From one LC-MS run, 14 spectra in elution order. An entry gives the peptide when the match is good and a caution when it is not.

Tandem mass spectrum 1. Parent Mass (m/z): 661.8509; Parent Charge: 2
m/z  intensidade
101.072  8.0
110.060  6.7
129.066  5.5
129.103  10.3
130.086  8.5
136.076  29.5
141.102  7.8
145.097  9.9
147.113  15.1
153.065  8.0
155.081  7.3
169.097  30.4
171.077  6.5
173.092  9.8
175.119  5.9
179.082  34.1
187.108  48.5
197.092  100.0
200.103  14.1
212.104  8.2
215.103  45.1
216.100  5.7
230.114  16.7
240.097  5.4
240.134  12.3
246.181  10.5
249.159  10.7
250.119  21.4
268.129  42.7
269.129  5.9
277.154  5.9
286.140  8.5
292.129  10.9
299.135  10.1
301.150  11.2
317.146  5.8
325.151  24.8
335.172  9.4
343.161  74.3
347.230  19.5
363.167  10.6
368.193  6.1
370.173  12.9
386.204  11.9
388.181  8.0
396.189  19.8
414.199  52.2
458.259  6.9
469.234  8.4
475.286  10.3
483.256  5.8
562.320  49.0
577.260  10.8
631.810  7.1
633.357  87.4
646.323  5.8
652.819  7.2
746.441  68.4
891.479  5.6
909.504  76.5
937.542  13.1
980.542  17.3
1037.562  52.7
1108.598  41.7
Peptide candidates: {"(ac)-ATAGAYIASQTVK": "highly likely, 85%"}
Calculated monoisotopic mass: 1321.6878 Da
Protein match: Proteasome subunit beta type-5 (PSMB5, P28074)
Protein positions: 79-91
Observed mass: 1321.687 Da
Fragment matches: 197.092 is b2-18, 633.357 is y6, 909.504 is y8, 343.161 is b4, 746.441 is y7, 1037.562 is y10, 414.199 is b5, 562.320 is y5, 187.108 is a2, 215.103 is b2, 268.129 is b3-18, 1108.598 is y11, 136.076 is immonium Y, 325.151 is b4-18, 396.189 is b5-18, 347.230 is y3, 980.542 is y9, 230.114 is int QT, 147.113 is y1, 200.103 is int AGA, 386.204 is a5, 301.150 is int TAGA, 292.129 is int GAY, 577.260 is b6, 249.159 is int YI-28, 363.167 is int AGAY, 246.181 is y2, 475.286 is y4, 129.103 is y1-18, 299.135 is int SQT-18, 145.097 is int TA-28, 173.092 is int TA, 130.086 is y1-17, 286.140 is b3, 212.104 is int QT-18, 388.181 is int ASQT, 101.072 is immonium Q, 155.081 is int TA-18, 458.259 is y4-17, 277.154 is int YI, 317.146 is int SQT, 216.100 is int SQ, 129.066 is int AG

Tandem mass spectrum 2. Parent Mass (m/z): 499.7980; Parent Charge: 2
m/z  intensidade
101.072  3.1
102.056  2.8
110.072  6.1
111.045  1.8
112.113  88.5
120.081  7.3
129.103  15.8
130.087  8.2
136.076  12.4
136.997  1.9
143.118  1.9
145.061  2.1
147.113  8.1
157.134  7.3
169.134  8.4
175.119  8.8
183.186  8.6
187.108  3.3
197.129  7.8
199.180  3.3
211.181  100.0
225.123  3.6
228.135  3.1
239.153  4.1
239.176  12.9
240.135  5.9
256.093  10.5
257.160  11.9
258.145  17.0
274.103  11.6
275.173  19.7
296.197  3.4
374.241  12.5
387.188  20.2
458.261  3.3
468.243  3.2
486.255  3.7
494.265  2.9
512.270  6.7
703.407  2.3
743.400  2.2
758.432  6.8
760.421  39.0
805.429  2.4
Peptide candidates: {"(+26)-VIGSELVQK": "highly likely, 85%"}
Calculated monoisotopic mass: 997.5808 Da
Protein match: 26S proteasome regulatory subunit 7 (PSMC2, P35998)
Protein positions: 240-248
Observed mass: 997.581 Da
Fragment matches: 211.181 is a2, 760.421 is y7, 387.188 is int IGSE, 275.173 is y2, 258.145 is y2-17, 129.103 is y1-18, 239.176 is b2, 374.241 is y3, 257.160 is y2-18, 274.103 is int GSE, 256.093 is int GSE-18, 130.087 is y1-17, 147.113 is y1, 512.270 is b5, 296.197 is b3, 101.072 is immonium Q, 228.135 is int VQ, 494.265 is b5-18, 102.056 is immonium E, 703.407 is y6, 743.400 is y7-17, 145.061 is int GS

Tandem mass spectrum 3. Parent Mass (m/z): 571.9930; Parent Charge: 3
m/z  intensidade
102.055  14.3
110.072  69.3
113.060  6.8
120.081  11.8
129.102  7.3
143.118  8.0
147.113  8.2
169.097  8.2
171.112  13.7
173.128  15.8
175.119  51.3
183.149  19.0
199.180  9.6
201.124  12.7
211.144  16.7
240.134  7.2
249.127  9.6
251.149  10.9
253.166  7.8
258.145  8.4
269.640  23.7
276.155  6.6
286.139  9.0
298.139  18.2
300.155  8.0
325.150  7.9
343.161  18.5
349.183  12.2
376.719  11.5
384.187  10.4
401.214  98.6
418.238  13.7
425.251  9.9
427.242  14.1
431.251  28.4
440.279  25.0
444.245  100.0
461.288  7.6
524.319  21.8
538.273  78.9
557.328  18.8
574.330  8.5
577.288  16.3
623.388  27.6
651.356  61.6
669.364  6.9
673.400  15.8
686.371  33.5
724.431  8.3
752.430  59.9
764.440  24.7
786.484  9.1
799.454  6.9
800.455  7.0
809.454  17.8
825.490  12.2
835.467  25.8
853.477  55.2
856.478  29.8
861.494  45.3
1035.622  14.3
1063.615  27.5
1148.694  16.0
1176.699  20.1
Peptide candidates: none found
Observed mass: 1712.957 Da

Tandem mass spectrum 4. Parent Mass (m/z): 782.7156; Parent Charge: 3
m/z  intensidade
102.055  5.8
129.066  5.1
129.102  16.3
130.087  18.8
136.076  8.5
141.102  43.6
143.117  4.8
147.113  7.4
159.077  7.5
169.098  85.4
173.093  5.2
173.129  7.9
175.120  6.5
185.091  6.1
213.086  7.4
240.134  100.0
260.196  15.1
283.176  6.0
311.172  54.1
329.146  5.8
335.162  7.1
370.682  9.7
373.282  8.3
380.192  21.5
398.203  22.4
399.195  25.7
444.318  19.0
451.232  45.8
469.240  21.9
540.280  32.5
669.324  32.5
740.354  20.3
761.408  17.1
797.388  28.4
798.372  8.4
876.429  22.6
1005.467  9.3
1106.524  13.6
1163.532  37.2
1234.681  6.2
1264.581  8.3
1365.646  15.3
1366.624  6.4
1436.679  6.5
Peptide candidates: {"(+26)-AAAASAAEAGIATTGTEDSDDALLK": "highly likely, 90%"}
Calculated monoisotopic mass: 2345.1234 Da
Observed mass: 2345.125 Da
Fragment matches: 240.134 is b3, 169.098 is b2, 311.172 is b4, 451.232 is b6-18, 141.102 is a2, 1163.532 is y11, 669.324 is b8, 540.280 is b7, 797.388 is b10, 876.429 is y8, 398.203 is b5, 469.240 is b6, 380.192 is b5-18, 740.354 is b9, 444.318 is y4, 130.087 is y1-17, 761.408 is y7, 129.102 is y1-18, 1365.646 is y13, 260.196 is y2, 1106.524 is y10, 1005.467 is y9, 1264.581 is y12, 373.282 is y3, 159.077 is int AS, 147.113 is y1, 1436.679 is y14, 283.176 is a4, 102.055 is immonium E, 329.146 is int AEAG, 173.093 is int AT, 129.066 is int AG

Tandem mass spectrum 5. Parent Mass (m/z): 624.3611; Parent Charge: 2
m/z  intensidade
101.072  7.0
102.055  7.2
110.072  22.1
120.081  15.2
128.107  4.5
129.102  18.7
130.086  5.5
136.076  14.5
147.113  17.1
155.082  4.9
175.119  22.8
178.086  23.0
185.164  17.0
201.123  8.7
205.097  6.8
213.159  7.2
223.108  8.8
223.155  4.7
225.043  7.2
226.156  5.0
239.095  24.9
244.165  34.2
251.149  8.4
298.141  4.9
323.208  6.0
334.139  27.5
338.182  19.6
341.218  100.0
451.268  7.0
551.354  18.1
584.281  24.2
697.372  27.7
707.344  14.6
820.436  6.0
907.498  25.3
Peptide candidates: {"(ac)-YQIHIPLPPK": "highly likely, 85%"}
Calculated monoisotopic mass: 1246.7074 Da
Protein match: 26S proteasome regulatory subunit 7 (PSMC2, P35998)
Protein positions: 147-156
Observed mass: 1246.708 Da
Fragment matches: 341.218 is y3, 244.165 is y2, 697.372 is b5, 334.139 is b2, 907.498 is b7, 584.281 is b4, 178.086 is a1, 110.072 is immonium H, 129.102 is y1-18, 551.354 is y5, 147.113 is y1, 136.076 is immonium Y, 251.149 is int IH, 101.072 is immonium Q, 323.208 is y3-18, 130.086 is y1-17, 226.156 is y2-18, 223.155 is int IH-28

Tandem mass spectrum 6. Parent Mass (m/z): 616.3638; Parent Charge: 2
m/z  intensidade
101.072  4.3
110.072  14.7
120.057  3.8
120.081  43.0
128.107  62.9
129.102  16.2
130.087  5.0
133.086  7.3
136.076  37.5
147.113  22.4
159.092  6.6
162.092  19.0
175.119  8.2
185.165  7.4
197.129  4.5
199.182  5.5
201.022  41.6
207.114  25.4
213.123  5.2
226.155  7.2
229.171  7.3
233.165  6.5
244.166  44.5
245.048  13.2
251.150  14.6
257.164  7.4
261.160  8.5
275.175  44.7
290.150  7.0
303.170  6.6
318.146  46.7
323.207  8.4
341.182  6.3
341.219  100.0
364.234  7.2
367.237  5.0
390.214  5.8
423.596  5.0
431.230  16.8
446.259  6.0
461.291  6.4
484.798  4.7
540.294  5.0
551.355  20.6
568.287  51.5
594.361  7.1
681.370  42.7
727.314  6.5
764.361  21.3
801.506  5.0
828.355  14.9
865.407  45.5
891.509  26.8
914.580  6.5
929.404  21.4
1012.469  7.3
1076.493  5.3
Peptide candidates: {"(+26)-YQIHIPLPPK": "highly likely, 90%"}
Calculated monoisotopic mass: 1230.7125 Da
Protein match: 26S proteasome regulatory subunit 7 (PSMC2, P35998)
Protein positions: 147-156
Observed mass: 1230.713 Da
Fragment matches: 341.219 is y3, 568.287 is b4, 318.146 is b2, 244.166 is y2, 681.370 is b5, 136.076 is immonium Y, 891.509 is b7, 147.113 is y1, 551.355 is y5, 162.092 is a1, 431.230 is b3, 129.102 is y1-18, 110.072 is immonium H, 251.150 is int IH, 323.207 is y3-18, 364.234 is int IHI, 226.155 is y2-18, 290.150 is a2, 914.580 is y8, 461.291 is int IHIP, 446.259 is b7(2+), 801.506 is y7, 130.087 is y1-17, 540.294 is a4, 101.072 is immonium Q

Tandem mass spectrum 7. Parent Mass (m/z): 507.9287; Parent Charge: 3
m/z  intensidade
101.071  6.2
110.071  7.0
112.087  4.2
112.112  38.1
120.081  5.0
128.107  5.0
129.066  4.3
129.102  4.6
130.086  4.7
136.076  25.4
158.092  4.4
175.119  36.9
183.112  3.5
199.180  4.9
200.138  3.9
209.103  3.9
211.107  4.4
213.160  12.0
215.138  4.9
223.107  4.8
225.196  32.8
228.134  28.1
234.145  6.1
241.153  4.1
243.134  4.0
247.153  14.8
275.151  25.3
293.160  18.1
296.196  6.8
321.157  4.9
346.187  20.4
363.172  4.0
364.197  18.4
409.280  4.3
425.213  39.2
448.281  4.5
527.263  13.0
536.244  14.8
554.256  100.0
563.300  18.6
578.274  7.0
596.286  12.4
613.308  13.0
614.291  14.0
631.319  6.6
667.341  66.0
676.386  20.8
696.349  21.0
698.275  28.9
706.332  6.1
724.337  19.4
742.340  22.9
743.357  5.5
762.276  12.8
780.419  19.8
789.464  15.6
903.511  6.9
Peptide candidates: {"(ac)-IHAYSQLLESYR": "highly likely, 85%"}
Calculated monoisotopic mass: 1520.7623 Da
Protein match: 26S proteasome non-ATPase regulatory subunit 6 (PSMD6, Q15008)
Protein positions: 301-312
Observed mass: 1520.764 Da
Fragment matches: 554.256 is y4, 667.341 is y5, 425.213 is y3, 175.119 is y1, 136.076 is immonium Y, 275.151 is b2-18, 742.340 is b6, 346.187 is b3-18, 780.419 is y6, 724.337 is b6-18, 364.197 is b3, 293.160 is b2, 536.244 is y4-18, 614.291 is b5, 527.263 is b4, 596.286 is b5-18, 110.071 is immonium H, 101.071 is immonium Q, 128.107 is a1, 215.138 is int LE-28, 321.157 is y2-17, 158.092 is y1-17, 112.087 is immonium R-17, 243.134 is int LE, 209.103 is int HA

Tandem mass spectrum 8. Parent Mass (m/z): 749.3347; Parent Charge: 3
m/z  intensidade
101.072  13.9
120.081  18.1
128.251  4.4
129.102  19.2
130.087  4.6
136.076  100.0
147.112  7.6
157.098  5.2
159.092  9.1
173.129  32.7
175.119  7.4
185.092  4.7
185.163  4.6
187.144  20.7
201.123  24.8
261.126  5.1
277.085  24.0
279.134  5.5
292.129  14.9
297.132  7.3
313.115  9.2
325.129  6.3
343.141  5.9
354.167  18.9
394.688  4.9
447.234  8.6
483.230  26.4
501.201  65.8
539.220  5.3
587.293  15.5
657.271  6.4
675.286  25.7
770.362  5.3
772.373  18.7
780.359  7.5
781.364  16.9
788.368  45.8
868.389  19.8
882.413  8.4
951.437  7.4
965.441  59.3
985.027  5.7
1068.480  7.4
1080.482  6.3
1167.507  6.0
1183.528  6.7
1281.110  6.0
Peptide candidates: {"(ac)-HYGFQLYQSDPSGNYGGWK": "highly likely, 85%"}
Calculated monoisotopic mass: 2244.9865 Da
Protein match: Proteasome subunit alpha type-4 (PSMA4, P25789)
Protein positions: 142-160
Observed mass: 2244.982 Da
Fragment matches: 136.076 is immonium Y, 965.441 is y9, 788.368 is b6, 483.230 is y9(2+), 675.286 is b5, 868.389 is y8, 129.102 is y1-18, 354.167 is y6-17(2+), 120.081 is immonium F, 781.364 is y7, 292.129 is int YQ, 101.072 is immonium Q, 159.092 is immonium W, 447.234 is y4, 147.112 is y1, 951.437 is b7, 657.271 is b5-18, 325.129 is b2-18, 1080.482 is y10, 1167.507 is y11, 343.141 is b2, 770.362 is b6-18, 157.098 is int PS-28, 394.688 is b6(2+), 185.092 is int PS, 130.087 is y1-17

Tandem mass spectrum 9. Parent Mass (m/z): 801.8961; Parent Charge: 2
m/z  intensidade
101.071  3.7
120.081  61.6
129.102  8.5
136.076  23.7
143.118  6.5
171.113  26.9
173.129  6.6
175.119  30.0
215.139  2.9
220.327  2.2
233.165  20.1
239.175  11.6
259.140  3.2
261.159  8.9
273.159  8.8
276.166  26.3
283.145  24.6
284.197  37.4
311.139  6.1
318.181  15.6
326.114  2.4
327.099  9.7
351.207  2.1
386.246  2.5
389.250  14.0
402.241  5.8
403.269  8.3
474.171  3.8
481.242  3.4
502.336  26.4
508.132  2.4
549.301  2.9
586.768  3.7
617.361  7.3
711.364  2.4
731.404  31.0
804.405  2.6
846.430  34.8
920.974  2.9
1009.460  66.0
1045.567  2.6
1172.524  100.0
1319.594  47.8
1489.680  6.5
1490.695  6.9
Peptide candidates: {"IGLFYM(diox)DNDLITR": "highly likely, 90%"}
Calculated monoisotopic mass: 1601.7759 Da
Protein match: 26S proteasome non-ATPase regulatory subunit 6 (PSMD6, Q15008)
Protein positions: 147-159
Observed mass: 1601.778 Da
Fragment matches: 1172.524 is y9, 1009.460 is y8, 120.081 is immonium F, 1319.594 is y10, 284.197 is b3, 846.430 is y7, 731.404 is y6, 175.119 is y1, 171.113 is b2, 502.336 is y4, 276.166 is y2, 283.145 is int FY-28, 136.076 is immonium Y, 233.165 is int LF-28, 318.181 is int GLF, 389.250 is y3, 327.099 is int YM(diox), 261.159 is int LF, 617.361 is y5, 143.118 is a2, 311.139 is int FY, 474.171 is int FYM(diox), 586.768 is y9(2+), 481.242 is int GLFY, 259.140 is y2-17, 215.139 is int IT, 508.132 is int M(diox)DND

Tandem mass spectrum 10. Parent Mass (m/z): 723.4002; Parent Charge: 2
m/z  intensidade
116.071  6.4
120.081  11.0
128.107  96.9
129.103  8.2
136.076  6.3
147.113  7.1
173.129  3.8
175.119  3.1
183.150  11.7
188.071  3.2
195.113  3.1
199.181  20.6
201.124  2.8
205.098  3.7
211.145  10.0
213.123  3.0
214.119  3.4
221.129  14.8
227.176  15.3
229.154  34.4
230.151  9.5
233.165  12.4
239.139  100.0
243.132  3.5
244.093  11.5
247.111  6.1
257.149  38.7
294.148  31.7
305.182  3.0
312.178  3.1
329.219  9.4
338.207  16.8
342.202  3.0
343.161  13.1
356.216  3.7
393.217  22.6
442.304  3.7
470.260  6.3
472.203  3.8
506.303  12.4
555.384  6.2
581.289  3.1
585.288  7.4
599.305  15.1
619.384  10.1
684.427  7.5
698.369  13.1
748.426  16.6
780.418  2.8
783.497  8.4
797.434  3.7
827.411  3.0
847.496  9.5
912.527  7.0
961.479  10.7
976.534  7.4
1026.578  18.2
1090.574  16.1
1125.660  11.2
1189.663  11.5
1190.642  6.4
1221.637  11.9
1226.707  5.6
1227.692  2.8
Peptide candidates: {"(ac)-ITVNEVELLVM(ox)K": "highly likely, 85%"}
Calculated monoisotopic mass: 1444.7847 Da
Protein match: 26S proteasome non-ATPase regulatory subunit 13 (PSMD13, Q9UNM6)
Protein positions: 302-313
Observed mass: 1444.786 Da
Fragment matches: 239.139 is b2-18, 128.107 is a1, 257.149 is b2, 229.154 is a2, 294.148 is y2, 393.217 is y3, 199.181 is int LL-28, 1026.578 is y9-64, 338.207 is b3-18, 748.426 is y6, 1090.574 is y9, 227.176 is int LL, 599.305 is b5, 343.161 is int VNE, 698.369 is b6, 506.303 is y4, 244.093 is int NE, 1189.663 is y10, 619.384 is y5, 230.151 is y2-64, 847.496 is y7, 329.219 is y3-64, 783.497 is y7-64, 129.103 is y1-18, 684.427 is y6-64, 976.534 is y8, 147.113 is y1, 470.260 is b4, 555.384 is y5-64, 247.111 is int VM(ox), 173.129 is int TV-28, 472.203 is int NEVE, 442.304 is y4-64, 356.216 is b3, 243.132 is int EL, 214.119 is int VN, 581.289 is b5-18, 342.202 is int VEL, 827.411 is b7, 201.124 is int TV

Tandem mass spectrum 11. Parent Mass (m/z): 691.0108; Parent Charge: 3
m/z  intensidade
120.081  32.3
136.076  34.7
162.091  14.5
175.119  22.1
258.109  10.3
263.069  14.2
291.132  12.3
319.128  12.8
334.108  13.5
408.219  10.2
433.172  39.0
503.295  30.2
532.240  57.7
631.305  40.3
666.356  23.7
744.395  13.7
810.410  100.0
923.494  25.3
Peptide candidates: {"(ac)-FEGGVVIAADM(ox)LGSYGSLAR": "highly likely, 90%"}
Calculated monoisotopic mass: 2070.0092 Da
Protein match: Proteasome subunit beta type-4 (PSMB4, P28070)
Protein positions: 61-80
Observed mass: 2070.011 Da
Fragment matches: 810.410 is y8, 532.240 is b5, 631.305 is b6, 433.172 is b4, 136.076 is immonium Y, 120.081 is immonium F, 503.295 is y5, 923.494 is y9, 666.356 is y6, 175.119 is y1, 162.091 is a1, 263.069 is int DM(ox), 744.395 is b7, 334.108 is int ADM(ox), 319.128 is b2, 291.132 is a2, 258.109 is int AAD

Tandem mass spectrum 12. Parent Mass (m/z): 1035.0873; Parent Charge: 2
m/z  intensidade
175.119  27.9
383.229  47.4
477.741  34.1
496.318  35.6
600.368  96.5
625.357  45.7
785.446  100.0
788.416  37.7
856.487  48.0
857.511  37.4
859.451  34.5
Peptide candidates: {"(ac)-LVQIEYALAAVAGGAPSVGIK": "about even, 40%"}
Observed mass: 2068.160 Da
Fragment matches: 785.446 is y9, 600.368 is y6, 856.487 is y10, 383.229 is b3, 625.357 is b5, 788.416 is b6, 496.318 is b4, 859.451 is b7

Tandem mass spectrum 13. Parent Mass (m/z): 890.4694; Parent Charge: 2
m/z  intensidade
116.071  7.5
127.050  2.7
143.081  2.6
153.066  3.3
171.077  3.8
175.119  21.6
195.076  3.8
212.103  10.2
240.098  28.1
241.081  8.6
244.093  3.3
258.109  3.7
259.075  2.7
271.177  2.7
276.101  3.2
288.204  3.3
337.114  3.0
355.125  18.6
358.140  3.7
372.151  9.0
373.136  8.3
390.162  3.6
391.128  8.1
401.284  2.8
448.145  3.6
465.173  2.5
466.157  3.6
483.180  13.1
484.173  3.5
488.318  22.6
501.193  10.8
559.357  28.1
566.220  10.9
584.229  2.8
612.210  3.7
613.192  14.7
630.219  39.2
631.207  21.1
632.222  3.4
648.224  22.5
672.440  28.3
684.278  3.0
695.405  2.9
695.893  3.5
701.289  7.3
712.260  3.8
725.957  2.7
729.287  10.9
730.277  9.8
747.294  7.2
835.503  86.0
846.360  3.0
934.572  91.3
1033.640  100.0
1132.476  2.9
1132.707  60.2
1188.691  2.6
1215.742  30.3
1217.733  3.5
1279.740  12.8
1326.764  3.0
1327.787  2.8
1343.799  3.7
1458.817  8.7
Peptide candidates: {"(ac)-TNDQM(ox)VVVYLASLIR": "about even, 55%"}
Observed mass: 1778.924 Da
Fragment matches: 1033.640 is y9, 934.572 is y8, 835.503 is y7, 1132.707 is y10, 630.219 is b5-18, 1215.742 is y11-64, 672.440 is y6, 559.357 is y5, 240.098 is b2-18, 488.318 is y4, 648.224 is b5, 175.119 is y1, 631.207 is b5-17, 355.125 is b3-18, 483.180 is b4-18, 1279.740 is y11, 729.287 is b6-18, 501.193 is b4, 730.277 is b6-17, 241.081 is b2-17, 373.136 is b3, 391.128 is int DQM(ox), 116.071 is a1, 747.294 is b6, 1343.799 is y12-64, 258.109 is b2, 484.173 is b4-17, 695.893 is y12-17(2+), 288.204 is y2, 244.093 is int DQ, 276.101 is int QM(ox), 846.360 is b7, 695.405 is y12-18(2+), 584.229 is b5-64, 401.284 is y3, 271.177 is y2-17

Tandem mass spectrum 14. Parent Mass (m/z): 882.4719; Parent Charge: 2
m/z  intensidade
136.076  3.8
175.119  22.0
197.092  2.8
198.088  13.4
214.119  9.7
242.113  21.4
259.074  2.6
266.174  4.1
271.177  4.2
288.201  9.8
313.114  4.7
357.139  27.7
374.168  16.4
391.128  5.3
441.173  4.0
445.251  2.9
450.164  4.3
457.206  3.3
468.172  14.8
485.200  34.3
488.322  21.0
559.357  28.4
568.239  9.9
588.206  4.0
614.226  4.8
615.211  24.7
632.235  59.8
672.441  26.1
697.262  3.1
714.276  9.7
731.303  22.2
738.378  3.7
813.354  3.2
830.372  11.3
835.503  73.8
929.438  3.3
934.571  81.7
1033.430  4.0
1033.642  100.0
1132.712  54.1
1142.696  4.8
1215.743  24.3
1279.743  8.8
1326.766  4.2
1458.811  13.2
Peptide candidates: {"(+26)-TNDQM(ox)VVVYLASLIR": "more likely than not, 70%"}
Observed mass: 1762.929 Da
Fragment matches: 1033.642 is y9, 934.571 is y8, 835.503 is y7, 632.235 is b5, 1132.712 is y10, 485.200 is b4, 559.357 is y5, 357.139 is b3, 672.441 is y6, 615.211 is b5-17, 1215.743 is y11-64, 731.303 is b6, 175.119 is y1, 242.113 is b2, 488.322 is y4, 468.172 is b4-17, 830.372 is b7, 568.239 is b5-64, 288.201 is y2, 214.119 is a2, 714.276 is b6-17, 1279.743 is y11, 391.128 is int DQM(ox), 614.226 is b5-18, 271.177 is y2-17, 136.076 is immonium Y, 457.206 is a4, 929.438 is b8, 813.354 is b7-17, 445.251 is int M(ox)VVV

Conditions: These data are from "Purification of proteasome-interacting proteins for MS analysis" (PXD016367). In terms of species, the sample is from Homo sapiens. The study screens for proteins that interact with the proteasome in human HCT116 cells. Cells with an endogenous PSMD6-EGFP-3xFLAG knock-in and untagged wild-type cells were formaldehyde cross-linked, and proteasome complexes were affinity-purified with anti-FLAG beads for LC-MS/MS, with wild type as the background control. Recorded for this sample: strain: HCT116; material: cells; genotype: PSMD6-EGFP-3xFLAG knock-in (homozygous); treatment: formaldehyde cross-linking 0.2%; extract: anti-FLAG pull-down, FLAG peptide elution. Digestion: trypsin. Instrument: Q Exactive, HCD.